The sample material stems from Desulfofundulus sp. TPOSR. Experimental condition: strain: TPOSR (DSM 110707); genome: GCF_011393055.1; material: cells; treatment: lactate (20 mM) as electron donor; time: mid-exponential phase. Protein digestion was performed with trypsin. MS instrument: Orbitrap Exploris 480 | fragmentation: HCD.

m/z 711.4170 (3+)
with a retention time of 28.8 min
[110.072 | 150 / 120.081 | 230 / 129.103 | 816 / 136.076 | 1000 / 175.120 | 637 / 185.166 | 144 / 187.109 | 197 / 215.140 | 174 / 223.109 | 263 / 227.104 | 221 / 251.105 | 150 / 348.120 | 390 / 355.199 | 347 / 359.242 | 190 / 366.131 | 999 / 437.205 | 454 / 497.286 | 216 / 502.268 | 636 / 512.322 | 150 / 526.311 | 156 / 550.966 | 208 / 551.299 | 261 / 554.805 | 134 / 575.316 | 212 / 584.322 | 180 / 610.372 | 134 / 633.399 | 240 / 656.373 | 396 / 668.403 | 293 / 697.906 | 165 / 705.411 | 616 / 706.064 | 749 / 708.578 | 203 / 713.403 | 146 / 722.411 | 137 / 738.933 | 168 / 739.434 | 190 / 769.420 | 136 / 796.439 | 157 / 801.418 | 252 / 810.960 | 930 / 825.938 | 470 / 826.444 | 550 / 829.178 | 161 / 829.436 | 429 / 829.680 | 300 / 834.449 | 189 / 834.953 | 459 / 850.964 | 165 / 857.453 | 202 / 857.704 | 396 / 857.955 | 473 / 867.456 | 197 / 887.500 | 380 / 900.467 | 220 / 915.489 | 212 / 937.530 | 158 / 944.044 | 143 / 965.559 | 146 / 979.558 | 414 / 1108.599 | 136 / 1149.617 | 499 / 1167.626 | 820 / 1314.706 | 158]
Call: EILRPEELQLVRPAEIAR, probability 90%
Molecular formula: C94H162N28O28
Mass error: +8.4 ppm
Intensity explained: 27%
Backbone bonds with an ion: 9 of 17
Protein: ATP-dependent helicase/nuclease subunit A (addA, A0A1M6H9V7)
Location: 1166-1183
Order not fixed by the main ion series: I2-R4, P5-E6, L8-Q9, L10-R12, P13-E15
Marked peaks:
| m/z | ion |
|---|---|
| 175.12 | y1 |
| 215.14 | a2 |
| 359.24 | y3 |
| 512.32 | b4 |
| 554.81 | b9++ |
| 633.40 | y11++ |
| 656.37 | y6 |
| 668.40 | y17+++ |
| 697.91 | y12++ |
| 705.41 | precursor-H2O+++ |
| 738.93 | b12++ |
| 739.43 | b12++ isotope |
| 810.96 | y14++ |
| 867.46 | b7 |
| 887.50 | b15++ |
| 944.04 | b16++ |
| 979.56 | b17++ |
| 1108.60 | b9 |